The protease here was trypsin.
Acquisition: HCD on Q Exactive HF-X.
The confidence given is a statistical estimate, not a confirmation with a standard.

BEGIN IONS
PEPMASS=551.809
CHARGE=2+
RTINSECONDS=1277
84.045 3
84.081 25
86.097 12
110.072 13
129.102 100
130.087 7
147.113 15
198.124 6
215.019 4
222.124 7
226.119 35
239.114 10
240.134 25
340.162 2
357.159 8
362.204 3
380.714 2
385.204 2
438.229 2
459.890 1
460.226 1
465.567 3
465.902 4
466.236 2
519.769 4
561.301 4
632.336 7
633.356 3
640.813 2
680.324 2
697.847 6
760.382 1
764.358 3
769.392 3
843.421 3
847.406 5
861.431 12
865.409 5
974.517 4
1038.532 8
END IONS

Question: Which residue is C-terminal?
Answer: Lysine, written K.

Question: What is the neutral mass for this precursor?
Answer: 1101.603 Da [(m/z − 1.00728) × 2].

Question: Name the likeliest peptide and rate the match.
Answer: {"KITEQNELK": "99%"}

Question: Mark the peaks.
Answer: 147.113 -> y1 | 760.382 -> y6 | 861.431 -> y7 | 974.517 -> y8 | 843.421 -> b7 | 129.102 -> y1-H2O | 130.087 -> y1-NH3 | 84.045 -> imm E-H2O | 84.081 -> imm K-NH3 | 86.097 -> imm L/I
Likely also present: EKPQMPTAHAAQSQK (3+), giving 362.204 -> y3 | 561.301 -> y5 | 632.336 -> y6 | 769.392 -> y7 | 1038.532 -> y10